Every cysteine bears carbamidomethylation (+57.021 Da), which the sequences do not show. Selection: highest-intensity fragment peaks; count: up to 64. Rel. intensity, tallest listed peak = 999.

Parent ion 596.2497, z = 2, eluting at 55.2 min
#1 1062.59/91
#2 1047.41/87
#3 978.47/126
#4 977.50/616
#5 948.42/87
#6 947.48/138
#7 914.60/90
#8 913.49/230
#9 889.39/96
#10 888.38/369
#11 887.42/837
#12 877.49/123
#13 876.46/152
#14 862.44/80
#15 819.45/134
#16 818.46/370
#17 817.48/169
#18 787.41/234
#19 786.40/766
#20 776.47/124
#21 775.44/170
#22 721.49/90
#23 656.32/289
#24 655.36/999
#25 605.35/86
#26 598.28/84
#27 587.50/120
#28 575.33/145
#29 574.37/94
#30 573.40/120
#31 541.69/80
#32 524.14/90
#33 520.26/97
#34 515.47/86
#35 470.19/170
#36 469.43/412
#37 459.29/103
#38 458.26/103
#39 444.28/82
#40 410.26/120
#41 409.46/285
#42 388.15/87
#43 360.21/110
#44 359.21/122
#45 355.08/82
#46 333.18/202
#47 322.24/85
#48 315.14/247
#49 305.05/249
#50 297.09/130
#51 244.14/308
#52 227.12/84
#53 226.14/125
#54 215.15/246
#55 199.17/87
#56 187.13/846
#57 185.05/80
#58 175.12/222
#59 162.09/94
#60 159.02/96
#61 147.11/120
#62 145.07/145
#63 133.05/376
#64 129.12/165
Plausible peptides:
#1 SGCTMGEFFR, probability 0.99
Modified residues: only the fixed ones | Elemental formula: C50H74N14O16S2 | Theoretical neutral mass: 1190.4849 Da | Precursor mass error: -0.0 ppm | Observed mass: 1190.485 Da | Residues the ladder does not order: S1-G2
Assignments:
145.07,b(2)
175.12,y(1)
305.05,b(3)
322.24,y(2)
388.15,b(4)-H2O
444.28,y(7)(2+)
469.43,y(3)
587.50,p-H2O(2+)
598.28,y(4)
655.36,y(5)
656.32,y(5) 13C
786.40,y(6)
787.41,y(6) 13C
887.42,y(7)
888.38,y(7) 13C
1047.41,y(8)

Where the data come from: The sample was digested using trypsin. Recorded with HCD fragmentation (instrument: Orbitrap Fusion). Fragment tolerance: 0.5 m/z.